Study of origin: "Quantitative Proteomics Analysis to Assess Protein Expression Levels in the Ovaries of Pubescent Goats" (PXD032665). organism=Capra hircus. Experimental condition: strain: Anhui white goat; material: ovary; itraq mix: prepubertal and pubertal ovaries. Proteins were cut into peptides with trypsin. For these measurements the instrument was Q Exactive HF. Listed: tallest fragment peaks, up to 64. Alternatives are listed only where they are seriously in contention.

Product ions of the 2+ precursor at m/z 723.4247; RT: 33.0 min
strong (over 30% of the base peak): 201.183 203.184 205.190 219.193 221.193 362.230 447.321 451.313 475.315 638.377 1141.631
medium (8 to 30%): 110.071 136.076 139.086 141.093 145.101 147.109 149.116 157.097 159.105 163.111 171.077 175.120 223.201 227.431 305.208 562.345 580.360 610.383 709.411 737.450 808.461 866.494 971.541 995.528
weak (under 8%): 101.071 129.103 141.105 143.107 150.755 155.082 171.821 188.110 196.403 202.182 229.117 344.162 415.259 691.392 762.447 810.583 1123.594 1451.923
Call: [+304.2054]-GLYVEEK[+304.2054]
Confidence in the match: firm
Close rivals: none close
Chemical formula: C52[13C]14H108N14[15N]2O19; Precursor error: -2.7 ppm; Cleavages seen: 6 of 6; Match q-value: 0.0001; Precursor neutral mass: 1444.835 Da
Fragment ions: immonium Y = 136.076; int(VE) = 229.117; b1 = 362.230; a2 = 447.321; y1 = 451.313; b2 = 475.315; y2-H2O = 562.345; y2 = 580.360; a3 = 610.383; b3 = 638.377; y3-H2O = 691.392; y3 = 709.411; b4 = 737.450; y4 = 808.461; b5 = 866.494; y5 = 971.541; b6 = 995.528